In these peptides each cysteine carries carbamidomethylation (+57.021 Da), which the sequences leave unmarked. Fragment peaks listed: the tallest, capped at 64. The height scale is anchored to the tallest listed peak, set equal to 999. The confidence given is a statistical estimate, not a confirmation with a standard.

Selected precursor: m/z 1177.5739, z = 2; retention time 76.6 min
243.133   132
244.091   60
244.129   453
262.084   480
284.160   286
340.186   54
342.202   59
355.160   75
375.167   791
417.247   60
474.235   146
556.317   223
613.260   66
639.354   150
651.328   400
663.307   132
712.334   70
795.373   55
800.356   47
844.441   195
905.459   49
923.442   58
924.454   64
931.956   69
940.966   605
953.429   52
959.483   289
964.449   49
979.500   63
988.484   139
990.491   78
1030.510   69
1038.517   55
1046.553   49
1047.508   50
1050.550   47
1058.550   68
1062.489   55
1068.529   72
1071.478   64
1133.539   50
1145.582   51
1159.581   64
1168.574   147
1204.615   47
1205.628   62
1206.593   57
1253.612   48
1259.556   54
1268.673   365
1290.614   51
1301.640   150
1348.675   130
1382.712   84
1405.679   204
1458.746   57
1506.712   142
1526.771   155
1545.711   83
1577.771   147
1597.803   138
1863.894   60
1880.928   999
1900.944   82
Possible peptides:
* TCIVPGEAGSNPLVDALQDELR (0.90)
Modifications: only the fixed ones; Formula: C99H164N28O36S; Error: -10.7 ppm; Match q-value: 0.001; Source protein: F-actin-capping protein subunit alpha (PTTT1_LOCUS38054, A0A8J9SSG8); Residues: 48-69; Species: Phaeodactylum tricornutum; Residues the ladder does not order: T1-C2, P5-E7, G9-S10, P12-L13, A16-D19, E20-R22
Assigned peaks:
1880.928 → y18
375.167 → b3
940.966 → y18(2+)
262.084 → b2
1268.673 → y11
959.483 → y8
844.441 → y7
1526.771 → y14
1168.574 → prec-H2O(2+)
474.235 → b4
1597.803 → y15
243.133 → internal EL
1382.712 → y12
990.491 → y19(2+)
355.160 → internal PGEA
931.956 → y18-H2O(2+)
1058.550 → y9
1863.894 → y18-NH3
417.247 → y3
244.091 → internal QD
1038.517 → y20-NH3(2+)

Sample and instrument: Sample from Phaeodactylum tricornutum. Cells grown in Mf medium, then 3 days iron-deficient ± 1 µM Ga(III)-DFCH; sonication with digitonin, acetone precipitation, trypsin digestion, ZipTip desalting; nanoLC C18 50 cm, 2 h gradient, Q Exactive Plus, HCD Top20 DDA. The sample: material: cells. Peptides were produced with trypsin as the protease. The peptides were measured on Q Exactive Plus.